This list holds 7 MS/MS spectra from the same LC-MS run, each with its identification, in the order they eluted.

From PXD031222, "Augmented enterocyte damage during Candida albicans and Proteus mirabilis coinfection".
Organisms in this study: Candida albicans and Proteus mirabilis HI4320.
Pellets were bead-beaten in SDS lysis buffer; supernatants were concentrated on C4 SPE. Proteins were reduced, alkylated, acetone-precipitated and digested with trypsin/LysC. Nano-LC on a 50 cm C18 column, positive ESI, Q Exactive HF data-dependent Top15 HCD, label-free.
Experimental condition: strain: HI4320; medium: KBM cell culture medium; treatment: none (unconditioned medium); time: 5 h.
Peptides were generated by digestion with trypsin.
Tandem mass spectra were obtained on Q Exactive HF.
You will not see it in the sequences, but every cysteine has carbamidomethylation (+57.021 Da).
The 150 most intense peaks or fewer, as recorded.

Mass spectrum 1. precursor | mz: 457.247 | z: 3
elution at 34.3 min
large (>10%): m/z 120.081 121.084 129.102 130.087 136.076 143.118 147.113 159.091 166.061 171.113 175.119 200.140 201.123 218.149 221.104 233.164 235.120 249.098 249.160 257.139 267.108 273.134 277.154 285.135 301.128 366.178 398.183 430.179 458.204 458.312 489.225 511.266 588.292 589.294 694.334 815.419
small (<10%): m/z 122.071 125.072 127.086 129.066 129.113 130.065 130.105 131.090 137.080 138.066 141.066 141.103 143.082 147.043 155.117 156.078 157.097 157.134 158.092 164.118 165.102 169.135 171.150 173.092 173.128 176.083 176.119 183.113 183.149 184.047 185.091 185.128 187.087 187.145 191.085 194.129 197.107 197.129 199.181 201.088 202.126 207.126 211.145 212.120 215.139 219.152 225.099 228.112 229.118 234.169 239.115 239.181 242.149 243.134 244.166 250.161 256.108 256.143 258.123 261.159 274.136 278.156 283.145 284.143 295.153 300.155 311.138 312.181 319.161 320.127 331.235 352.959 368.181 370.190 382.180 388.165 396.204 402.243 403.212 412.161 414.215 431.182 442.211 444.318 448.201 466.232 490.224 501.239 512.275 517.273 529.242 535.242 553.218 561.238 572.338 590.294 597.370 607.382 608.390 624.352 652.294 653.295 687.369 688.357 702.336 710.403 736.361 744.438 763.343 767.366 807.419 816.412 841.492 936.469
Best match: VEHYPHYLIAK [almost certain]
Backbone bonds with an ion: 9 of 10 | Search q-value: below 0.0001
Fragment matches: y(1)-H2O (129.102), y(1)-NH3 (130.087), y(1)-NH3 M+1 (131.090), imm Y (136.076), imm Y M+1 (137.080), y(1) (147.113), y(2)-H2O (200.140), a(2) (201.123), a(2) M+1 (202.126), y(2) (218.149), y(2) M+1 (219.152), b(2) (229.118), y(3) (331.235), b(3) (366.178), b(6)++ (382.180), internal HYP (398.183), internal HYL (414.215), y(4) (444.318), internal PHYL (511.266), b(4) (529.242), internal HYPH (535.242), y(5) (607.382), y(5) M+1 (608.390), internal PHYLI (624.352), y(6) (744.438), b(6) (763.343), y(7) (841.492)

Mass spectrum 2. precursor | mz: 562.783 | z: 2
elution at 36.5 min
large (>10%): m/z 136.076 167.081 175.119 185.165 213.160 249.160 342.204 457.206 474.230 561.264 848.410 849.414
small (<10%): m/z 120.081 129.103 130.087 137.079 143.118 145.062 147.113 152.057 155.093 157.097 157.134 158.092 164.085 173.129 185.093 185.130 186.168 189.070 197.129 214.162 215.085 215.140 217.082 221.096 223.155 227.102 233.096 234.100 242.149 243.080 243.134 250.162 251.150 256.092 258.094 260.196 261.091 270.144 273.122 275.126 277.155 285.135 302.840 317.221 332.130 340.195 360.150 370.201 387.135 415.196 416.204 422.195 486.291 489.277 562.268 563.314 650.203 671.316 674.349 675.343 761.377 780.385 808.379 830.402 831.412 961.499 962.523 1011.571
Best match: YLSSLSPSDR [almost certain]
Backbone bonds with an ion: 6 of 9 | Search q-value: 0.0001
Fragment matches: imm Y (136.076), imm Y M+1 (137.079), internal SP-CO (157.097), y(1)-NH3 (158.092), internal SP-H2O (167.081), y(1) (175.119), internal SP (185.093), a(2) (249.160), a(2) M+1 (250.162), y(2)-NH3 (273.122), b(2) (277.155), y(3)-NH3 (360.150), y(4)-NH3 (457.206), y(4) (474.230), y(6) (674.349), y(7) (761.377), y(8)-H2O (830.402), y(8)-H2O M+1 (831.412), y(8) (848.410), y(8) M+1 (849.414), y(9) (961.499)

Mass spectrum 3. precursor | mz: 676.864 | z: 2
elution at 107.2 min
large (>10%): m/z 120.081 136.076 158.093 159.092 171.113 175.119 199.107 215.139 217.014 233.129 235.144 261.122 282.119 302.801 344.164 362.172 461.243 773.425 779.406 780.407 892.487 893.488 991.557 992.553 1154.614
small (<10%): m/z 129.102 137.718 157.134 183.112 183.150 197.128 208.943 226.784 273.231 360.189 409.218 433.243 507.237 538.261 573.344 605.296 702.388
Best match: TPYVIGALEYAR [almost certain]
Backbone bonds with an ion: 8 of 11 | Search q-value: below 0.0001
Fragment matches: imm Y (136.076), y(1)-NH3 (158.093), a(2) (171.113), y(1) (175.119), b(2) (199.107), internal PY-CO (233.129), internal PY (261.122), b(3)-H2O (344.164), internal PYV (360.189), b(3) (362.172), y(3) (409.218), a(4) (433.243), b(4) (461.243), y(4) (538.261), b(7) (702.388), y(7) (779.406), y(7) M+1 (780.407), y(8) (892.487), y(8) M+1 (893.488), y(9) (991.557), y(9) M+1 (992.553), y(10) (1154.614)

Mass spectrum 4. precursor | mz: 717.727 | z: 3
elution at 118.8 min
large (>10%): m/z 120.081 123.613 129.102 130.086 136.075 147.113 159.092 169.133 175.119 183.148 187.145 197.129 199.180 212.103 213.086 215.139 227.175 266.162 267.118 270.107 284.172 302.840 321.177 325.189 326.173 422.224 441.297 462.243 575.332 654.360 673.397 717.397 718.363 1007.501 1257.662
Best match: LLETLPNIHLSAQEGLTSSK [highly likely]
Backbone bonds with an ion: 6 of 19 | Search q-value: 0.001
Fragment matches: y(1)-H2O (129.102), y(1)-NH3 (130.086), y(1) (147.113), a(2) (199.180), b(2) (227.175), y(3) (321.177), internal LPN (325.189), y(4) (422.224), internal PNIH (462.243), internal PNIHL (575.332), y(10) (1007.501), y(12) (1257.662)

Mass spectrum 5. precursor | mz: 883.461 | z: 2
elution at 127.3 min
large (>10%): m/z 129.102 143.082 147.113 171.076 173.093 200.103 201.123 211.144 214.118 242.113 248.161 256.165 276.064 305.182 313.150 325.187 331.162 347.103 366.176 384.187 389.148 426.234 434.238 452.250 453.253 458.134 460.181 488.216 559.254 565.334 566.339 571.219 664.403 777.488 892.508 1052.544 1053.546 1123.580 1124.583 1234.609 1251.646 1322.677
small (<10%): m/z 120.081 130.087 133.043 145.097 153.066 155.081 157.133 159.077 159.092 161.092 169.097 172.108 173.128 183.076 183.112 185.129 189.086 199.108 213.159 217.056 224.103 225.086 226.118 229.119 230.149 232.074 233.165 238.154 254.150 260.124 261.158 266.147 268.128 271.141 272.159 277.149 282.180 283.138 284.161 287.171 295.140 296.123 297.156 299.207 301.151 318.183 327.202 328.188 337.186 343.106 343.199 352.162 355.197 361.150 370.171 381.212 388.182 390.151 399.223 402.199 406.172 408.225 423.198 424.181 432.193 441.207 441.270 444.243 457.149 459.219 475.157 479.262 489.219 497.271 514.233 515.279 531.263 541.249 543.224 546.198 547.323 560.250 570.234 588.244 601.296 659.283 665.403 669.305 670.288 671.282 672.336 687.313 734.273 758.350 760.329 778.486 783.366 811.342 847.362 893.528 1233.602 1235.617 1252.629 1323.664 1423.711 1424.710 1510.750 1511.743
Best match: AAISTAQACDLVIFGTK [almost certain]
Backbone bonds with an ion: 15 of 16 | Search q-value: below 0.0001
Fragment matches: imm F (120.081), y(1)-H2O (129.102), y(1)-NH3 (130.087), imm C(cam) (133.043), b(2) (143.082), internal TA-CO (145.097), y(1) (147.113), internal TA-H2O (155.081), internal AI-CO (157.133), internal GT (159.077), internal ST-CO (161.092), internal ST-H2O (171.076), internal AQ-CO (172.108), internal TA (173.093), internal IS-CO (173.128), internal IS-H2O (183.112), internal AI (185.129), internal ST (189.086), internal AQ (200.103), internal IS (201.123), internal LV (213.159), internal DL (229.119), y(2)-H2O (230.149), internal AC (232.074), internal IF-CO (233.165), b(3)-H2O (238.154), internal STA-H2O (242.113), y(2) (248.161), internal AIS-H2O (254.150), b(3) (256.165), internal STA (260.124), internal IF (261.158), internal AQA (271.141), internal AIS (272.159), internal CD (276.064), internal TAQ-H2O (283.138), y(3)-H2O (287.171), internal TAQ (301.151), y(3) (305.182), internal IFG (318.183), b(4)-H2O (325.187), internal DLV (328.188), b(4) (343.199), internal ACD (347.103), internal STAQ (388.182), internal CDL (389.148), internal CDL M+1 (390.151), b(5)-H2O (426.234), y(4)-H2O (434.238), internal DLVI (441.270), b(5) (444.243), y(4) (452.250), y(4) M+1 (453.253), internal QACD (475.157), internal CDLV (488.216), internal CDLV M+1 (489.219), b(6)-H2O (497.271), b(6) (515.279), y(5)-H2O (547.323), y(5) (565.334), y(5) M+1 (566.339), y(6) (664.403), y(6) M+1 (665.403), y(7) (777.488), y(7) M+1 (778.486), y(8) (892.508), y(9) (1052.544), y(9) M+1 (1053.546), y(10) (1123.580), y(10) M+1 (1124.583), y(11)-NH3 (1234.609), y(11)-NH3 M+1 (1235.617), y(11) (1251.646), y(12) (1322.677), y(14) (1510.750), y(14) M+1 (1511.743)

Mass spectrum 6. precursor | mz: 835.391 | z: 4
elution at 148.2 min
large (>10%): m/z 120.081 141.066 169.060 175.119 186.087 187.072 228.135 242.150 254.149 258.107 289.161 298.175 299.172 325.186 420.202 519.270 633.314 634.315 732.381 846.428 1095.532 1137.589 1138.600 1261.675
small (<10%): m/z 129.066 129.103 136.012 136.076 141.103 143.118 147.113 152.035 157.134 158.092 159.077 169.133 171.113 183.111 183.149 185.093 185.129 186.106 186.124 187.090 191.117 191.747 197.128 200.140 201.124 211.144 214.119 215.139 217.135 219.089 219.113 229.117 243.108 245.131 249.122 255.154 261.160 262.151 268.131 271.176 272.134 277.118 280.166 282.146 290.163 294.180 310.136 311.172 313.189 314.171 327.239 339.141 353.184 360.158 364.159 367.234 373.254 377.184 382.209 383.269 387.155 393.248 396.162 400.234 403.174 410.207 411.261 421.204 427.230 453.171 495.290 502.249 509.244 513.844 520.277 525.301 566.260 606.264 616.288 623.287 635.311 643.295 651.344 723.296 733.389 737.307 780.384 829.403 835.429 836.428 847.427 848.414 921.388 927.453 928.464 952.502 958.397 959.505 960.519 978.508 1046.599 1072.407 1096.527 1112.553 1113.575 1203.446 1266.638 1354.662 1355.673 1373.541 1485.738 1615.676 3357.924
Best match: ANLAGLM(ox)DGYFHHEADIEGGQHLNVNVMNR [highly likely]
Backbone bonds with an ion: 12 of 29 | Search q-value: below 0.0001
Fragment matches: imm F (120.081), internal AG (129.066), imm Y (136.076), internal GL-CO (143.118), internal LA-CO (157.134), a(2) (158.092), internal AD-CO (159.077), b(2)-NH3 (169.060), internal GL (171.113), y(1) (175.119), internal LA (185.129), b(2) (186.087), internal NV-CO (186.124), internal AD (187.072), internal NL-CO (200.140), internal DI-CO (201.124), internal NV (214.119), internal NL (228.135), internal DI (229.117), internal LAG (242.150), internal GGQ (243.108), a(3) (271.176), y(2)-NH3 (272.134), b(3)-NH3 (282.146), y(2) (289.161), y(2) M+1 (290.163), b(3) (299.172), internal VNV (313.189), b(4)-NH3 (353.184), y(3)-NH3 (403.174), b(5)-NH3 (410.207), y(3) (420.202), y(3) M+1 (421.204), b(5) (427.230), internal HEAD (453.171), y(4)-NH3 (502.249), y(4) (519.270), y(4) M+1 (520.277), y(5)-NH3 (616.288), y(5) (633.314), y(5) M+1 (634.315), y(6) (732.381), y(6) M+1 (733.389), y(7)-NH3 (829.403), y(7) (846.428), y(7) M+1 (847.427), y(15)++ (848.414), y(8) (959.505)

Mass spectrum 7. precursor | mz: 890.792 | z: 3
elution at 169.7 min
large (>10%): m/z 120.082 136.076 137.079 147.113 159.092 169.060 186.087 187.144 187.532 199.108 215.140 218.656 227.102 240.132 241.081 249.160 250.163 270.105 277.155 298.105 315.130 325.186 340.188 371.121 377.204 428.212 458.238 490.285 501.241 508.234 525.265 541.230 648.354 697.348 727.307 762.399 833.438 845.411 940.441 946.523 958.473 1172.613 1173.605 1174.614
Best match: QDGSLGWITIGQELPELANASLTEK [highly likely]
Backbone bonds with an ion: 9 of 24 | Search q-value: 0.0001
Fragment matches: y(1) (147.113), imm W (159.092), internal GQE (315.130), internal ELP (340.188), b(4)-NH3 (371.121), y(3) (377.204), internal IGQE (428.212), internal GWIT (458.238), y(4) (490.285), internal PELAN (525.265), b(6)-NH3 (541.230), y(6) (648.354), b(7)-NH3 (727.307), y(7) (762.399), y(8) (833.438), b(9)-H2O (940.441), y(9) (946.523), b(9) (958.473), y(11) (1172.613)